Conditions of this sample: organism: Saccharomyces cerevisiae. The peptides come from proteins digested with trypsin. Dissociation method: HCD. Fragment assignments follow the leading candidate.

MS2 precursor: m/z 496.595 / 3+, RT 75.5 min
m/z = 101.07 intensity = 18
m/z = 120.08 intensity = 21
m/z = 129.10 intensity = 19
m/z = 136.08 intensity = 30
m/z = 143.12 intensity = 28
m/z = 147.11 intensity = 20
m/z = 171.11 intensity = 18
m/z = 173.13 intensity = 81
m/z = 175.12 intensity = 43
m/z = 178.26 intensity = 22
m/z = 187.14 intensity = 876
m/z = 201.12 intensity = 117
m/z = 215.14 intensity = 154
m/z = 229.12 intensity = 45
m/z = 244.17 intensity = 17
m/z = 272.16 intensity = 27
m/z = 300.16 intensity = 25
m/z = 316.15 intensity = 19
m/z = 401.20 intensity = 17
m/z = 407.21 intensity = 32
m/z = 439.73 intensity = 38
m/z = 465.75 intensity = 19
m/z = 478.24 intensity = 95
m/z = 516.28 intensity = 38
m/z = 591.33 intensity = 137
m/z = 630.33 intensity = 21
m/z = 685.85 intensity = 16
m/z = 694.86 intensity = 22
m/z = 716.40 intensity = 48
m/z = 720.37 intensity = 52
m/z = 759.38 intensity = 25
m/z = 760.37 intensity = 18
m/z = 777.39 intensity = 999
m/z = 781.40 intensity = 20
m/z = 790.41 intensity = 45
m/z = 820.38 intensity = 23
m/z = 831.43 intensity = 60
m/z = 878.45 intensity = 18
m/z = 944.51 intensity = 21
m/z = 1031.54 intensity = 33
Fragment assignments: 175.12: y1 +R, 716.40: y6, 831.43: y7 +D, 944.51: y8 +L, 1031.54: y9 +S, 516.28: y9 2+, 630.33: y11 2+ +DL, 694.86: y12 2+ +E, 229.12: b2 +VE, 685.85: y12-H2O 2+, 201.12: a2, 316.15: a3
Best candidate: VEDLSLDGLNEKR (99%)
Modifications: none
Calculated mass: 1486.7627 Da
Backbone bonds with an ion: 7 of 12
Order not fixed by the main ion series: D3-L4, G8-K12